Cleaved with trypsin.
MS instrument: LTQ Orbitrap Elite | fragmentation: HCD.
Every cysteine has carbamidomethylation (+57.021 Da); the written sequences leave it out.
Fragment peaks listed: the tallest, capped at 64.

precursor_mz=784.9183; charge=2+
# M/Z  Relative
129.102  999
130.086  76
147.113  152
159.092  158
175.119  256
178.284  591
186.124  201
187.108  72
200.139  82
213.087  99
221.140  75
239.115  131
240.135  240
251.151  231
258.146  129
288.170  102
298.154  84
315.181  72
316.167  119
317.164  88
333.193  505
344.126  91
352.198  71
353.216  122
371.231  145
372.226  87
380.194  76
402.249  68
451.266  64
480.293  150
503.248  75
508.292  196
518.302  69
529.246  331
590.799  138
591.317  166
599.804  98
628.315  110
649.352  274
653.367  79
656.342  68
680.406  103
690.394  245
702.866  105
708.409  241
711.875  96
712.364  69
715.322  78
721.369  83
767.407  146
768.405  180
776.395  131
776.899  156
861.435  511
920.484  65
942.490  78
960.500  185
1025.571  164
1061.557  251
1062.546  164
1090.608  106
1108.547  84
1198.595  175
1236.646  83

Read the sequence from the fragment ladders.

Neutral mass 1567.822 Da (precursor m/z 784.9183, 2+).

We read the y series from the C-terminus, starting from water plus a proton (19.018):
y1 147.113: +128.095 = K
y2 333.193: +186.080 = W
y4 518.302: +185.109 = perhaps G + K (order unknown)
y5 649.352: +131.050 = M
y7 861.435: +212.083 = perhaps D + P (order unknown)
y8 960.500: +99.065 = V
y9 1061.557: +101.057 = T
Delta mass, final y ion to intact peptide (MH+): 507.27 = a stretch that the mass alone does not identify

Series: b; read from: N-terminus; start: a proton (1.007):
b2 258.146: +257.139 = perhaps E + K, or R + T (order unknown)
b3 371.231: +113.085 = L/I
b4 508.292: +137.061 = H
b6 708.409: +200.117 = perhaps L/I + S, or T + V (order unknown)
b8 920.484: +212.075 = perhaps D + P (order unknown)
b10 1108.547: +188.063 = perhaps G + M, or S + T (order unknown)
b11 1236.646: +128.099 = K
Between the last b ion and the whole peptide (MH+ - H2O): 314.17 = perhaps K + W (order unknown)

Given the precursor mass, the b ion at 1108.547 and the y ion at 518.302 break bonds that are 57.01 apart: G

What the steps support is <257.139>LHTV<212.075>MGKWK; they leave the rest open. L is written for L/I.

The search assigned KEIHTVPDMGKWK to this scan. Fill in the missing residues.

- KE: calculated 257.138, observed 257.139
- PD: calculated 212.080, observed 212.075
Its calculated mass is 1567.818 Da, and the precursor gives 1567.822.

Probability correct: 99%
Fragment matches:
129.10	y1-18
130.09	y1-17
147.11	y1
159.09	imm W
186.12	int(GK)
213.09	int(PD)
239.12	int(HT)
240.14	b2-18
251.15	int(IH)
258.15	b2
315.18	y2-18
316.17	y2-17
317.16	int(MGK)
333.19	y2
344.13	int(PDM)
352.20	int(IHT)
353.22	b3-18
371.23	b3
380.19	int(EIH)
451.27	int(IHTV)
480.29	a4
503.25	int(MGKW)
508.29	b4
518.30	y4
529.25	int(PDMGK)
590.80	y10-18^2
591.32	b5-18
599.80	y10^2
649.35	y5
656.34	y11^2
690.39	b6-18
702.87	b12-18^2
708.41	b6
711.88	b12^2
712.36	y12-17^2
715.32	int(PDMGKW)
776.40	prec-17^2
776.90	prec-17^2 13C
861.44	y7
920.48	b8
942.49	y8-18
960.50	y8
1061.56	y9
1108.55	b10
1198.60	y10
1236.65	b11